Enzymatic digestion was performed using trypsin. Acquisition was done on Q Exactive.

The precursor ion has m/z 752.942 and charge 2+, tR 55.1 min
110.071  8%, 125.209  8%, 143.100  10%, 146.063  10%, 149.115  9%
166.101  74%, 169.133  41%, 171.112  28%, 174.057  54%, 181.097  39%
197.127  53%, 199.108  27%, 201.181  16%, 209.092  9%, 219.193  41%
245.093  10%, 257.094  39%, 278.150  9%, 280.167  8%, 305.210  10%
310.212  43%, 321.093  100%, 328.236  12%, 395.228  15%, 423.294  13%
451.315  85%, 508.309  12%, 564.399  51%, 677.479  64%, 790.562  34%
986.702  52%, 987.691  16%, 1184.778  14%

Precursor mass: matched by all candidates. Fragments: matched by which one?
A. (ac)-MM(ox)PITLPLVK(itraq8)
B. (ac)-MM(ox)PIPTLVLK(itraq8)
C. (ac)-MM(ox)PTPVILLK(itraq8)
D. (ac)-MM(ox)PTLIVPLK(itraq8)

The peptide is (ac)-MM(ox)PTPVILLK(itraq8) (C).

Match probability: 0.95
Peaks accounted for:
146.063 → a1
169.133 → internal PV-CO
171.112 → internal PT-CO
174.057 → b1
181.097 → internal PT-H2O
197.127 → internal PV
199.108 → internal PT
245.093 → internal M(ox)P
257.094 → b2-CH4SO
305.210 → tag ion
310.212 → internal PVI
321.093 → b2
395.228 → internal PTPV
423.294 → internal PVIL
451.315 → y1
508.309 → internal PTPVI
564.399 → y2
677.479 → y3
790.562 → y4
986.702 → y6
1184.778 → y8